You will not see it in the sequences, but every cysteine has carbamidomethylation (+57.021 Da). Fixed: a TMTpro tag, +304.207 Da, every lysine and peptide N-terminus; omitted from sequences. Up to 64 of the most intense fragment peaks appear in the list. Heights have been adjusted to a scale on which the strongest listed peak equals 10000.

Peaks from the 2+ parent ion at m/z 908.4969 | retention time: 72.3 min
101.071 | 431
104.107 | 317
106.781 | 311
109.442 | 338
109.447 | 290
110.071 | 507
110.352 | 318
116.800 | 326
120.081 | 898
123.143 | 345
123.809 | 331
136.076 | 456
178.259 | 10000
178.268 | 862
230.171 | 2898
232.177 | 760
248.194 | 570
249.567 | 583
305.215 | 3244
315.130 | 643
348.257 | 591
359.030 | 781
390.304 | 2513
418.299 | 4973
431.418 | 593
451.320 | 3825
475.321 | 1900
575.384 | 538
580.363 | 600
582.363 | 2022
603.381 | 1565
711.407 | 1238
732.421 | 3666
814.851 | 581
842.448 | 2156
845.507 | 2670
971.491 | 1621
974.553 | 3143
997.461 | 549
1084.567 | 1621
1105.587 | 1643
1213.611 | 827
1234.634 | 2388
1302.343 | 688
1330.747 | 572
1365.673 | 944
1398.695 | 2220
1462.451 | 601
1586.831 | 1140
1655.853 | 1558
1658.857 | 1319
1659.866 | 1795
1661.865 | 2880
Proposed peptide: IGQQ[Deamidated]IEMEMK (0.99)
Modifications: deamidation on Q4; Elemental formula: C66[13C]14H136N14[15N]4O24S2; Monoisotopic mass: 1814.9767 Da; Share of listed intensity explained: 57%; Bonds covered: 9 of 9; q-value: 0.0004; Order not fixed by the main ion series: none
Peak labels:
418.299  b(1)
451.320  y(1)
732.421  b(4)
305.215  tag ion
974.553  b(6)
845.507  b(5)
390.304  a(1)
1234.634  b(8)
1398.695  y(9)
842.448  y(4)
582.363  y(2)
475.321  b(2)
1105.587  b(7)
971.491  y(5)
1084.567  y(6)
603.381  b(3)
711.407  y(3)
1365.673  b(9)
1213.611  y(7)
315.130  int. GQQ[Deamidated]
575.384  a(3)
101.071  Q immonium

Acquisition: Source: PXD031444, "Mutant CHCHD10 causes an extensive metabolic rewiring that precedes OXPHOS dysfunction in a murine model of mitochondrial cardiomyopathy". The sample was obtained from Mus musculus. Sample details: material: heart. Digestion protease: trypsin. Spectra from Orbitrap Fusion Lumos, fragmentation method HCD.